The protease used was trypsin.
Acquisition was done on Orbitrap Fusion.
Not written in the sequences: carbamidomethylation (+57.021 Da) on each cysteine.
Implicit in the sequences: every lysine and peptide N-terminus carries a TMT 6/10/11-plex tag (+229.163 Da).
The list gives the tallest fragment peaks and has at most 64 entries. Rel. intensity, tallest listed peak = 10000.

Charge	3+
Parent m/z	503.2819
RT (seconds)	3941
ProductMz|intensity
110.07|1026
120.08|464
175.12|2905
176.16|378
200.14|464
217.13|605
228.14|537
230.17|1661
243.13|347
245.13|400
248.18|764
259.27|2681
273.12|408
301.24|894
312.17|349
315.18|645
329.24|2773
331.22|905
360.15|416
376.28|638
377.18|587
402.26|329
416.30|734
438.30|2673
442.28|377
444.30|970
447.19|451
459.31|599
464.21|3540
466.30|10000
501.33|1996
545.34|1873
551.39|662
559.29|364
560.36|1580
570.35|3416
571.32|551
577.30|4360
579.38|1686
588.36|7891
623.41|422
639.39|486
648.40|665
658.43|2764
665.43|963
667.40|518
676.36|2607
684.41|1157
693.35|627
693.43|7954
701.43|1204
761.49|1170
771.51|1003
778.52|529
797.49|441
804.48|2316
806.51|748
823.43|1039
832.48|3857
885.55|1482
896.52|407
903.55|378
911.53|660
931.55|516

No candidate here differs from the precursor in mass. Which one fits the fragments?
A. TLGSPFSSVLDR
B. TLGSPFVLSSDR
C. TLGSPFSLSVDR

B
b and y ions matched: 8 for A, 12 for B and 8 for C.

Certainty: 99%
Ions assigned:
ion	m/z
F immonium	120.08
y1	175.12
tag ion	230.17
y2-17	273.12
b1	331.22
y3-17	360.15
y3	377.18
b2	444.30
y4-17	447.19
y4	464.21
b3	501.33
y5-18	559.29
a4	560.36
b4-18	570.35
y5	577.30
b4	588.36
b5-18	667.40
y6	676.36
a6	804.48
y7	823.43
b6	832.48
a7	903.55
b7	931.55